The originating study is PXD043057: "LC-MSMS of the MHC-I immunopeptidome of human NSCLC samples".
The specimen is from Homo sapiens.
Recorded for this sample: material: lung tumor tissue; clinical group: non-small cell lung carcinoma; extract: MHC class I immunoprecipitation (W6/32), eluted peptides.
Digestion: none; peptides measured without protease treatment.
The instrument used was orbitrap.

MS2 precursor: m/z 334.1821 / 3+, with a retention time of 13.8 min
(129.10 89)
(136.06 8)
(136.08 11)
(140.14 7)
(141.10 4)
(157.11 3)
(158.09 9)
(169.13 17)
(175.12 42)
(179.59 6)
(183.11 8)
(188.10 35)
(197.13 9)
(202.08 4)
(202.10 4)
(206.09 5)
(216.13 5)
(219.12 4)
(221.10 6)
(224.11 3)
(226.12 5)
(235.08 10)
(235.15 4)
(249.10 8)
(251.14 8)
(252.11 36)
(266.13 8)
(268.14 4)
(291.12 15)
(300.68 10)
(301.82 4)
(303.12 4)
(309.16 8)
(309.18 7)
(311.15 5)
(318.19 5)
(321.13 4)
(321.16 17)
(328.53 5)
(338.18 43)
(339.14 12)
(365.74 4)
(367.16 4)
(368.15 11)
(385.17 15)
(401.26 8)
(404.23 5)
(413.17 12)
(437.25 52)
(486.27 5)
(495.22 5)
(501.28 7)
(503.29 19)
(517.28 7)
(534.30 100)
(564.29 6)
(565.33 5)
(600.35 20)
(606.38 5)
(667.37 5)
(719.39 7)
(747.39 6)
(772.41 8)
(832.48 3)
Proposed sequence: HNSKPVYR 0.99
Chemical formula: C44H69N15O12; Precursor mass error: -0.5 ppm; Protein match: RNA polymerase-associated protein RTF1 homolog (RTF1, Q92541); Position in protein: 394-401; Protein's organism: Homo sapiens; Neutral mass: 999.524 Da
Ion assignments: {"136.08": "Imm-Y", "157.11": "y1-H2O", "158.09": "y1-NH3", "169.13": "PV-CO internal", "175.12": "y1", "197.13": "PV internal", "202.08": "NS internal", "216.13": "SK internal", "224.11": "a2", "235.08": "b2-NH3", "252.11": "b2", "311.15": "a3", "321.13": "b3-H2O", "321.16": "y2-NH3", "338.18": "y2", "339.14": "b3", "437.25": "y3", "517.28": "y4-NH3", "534.30": "y4", "564.29": "b5"}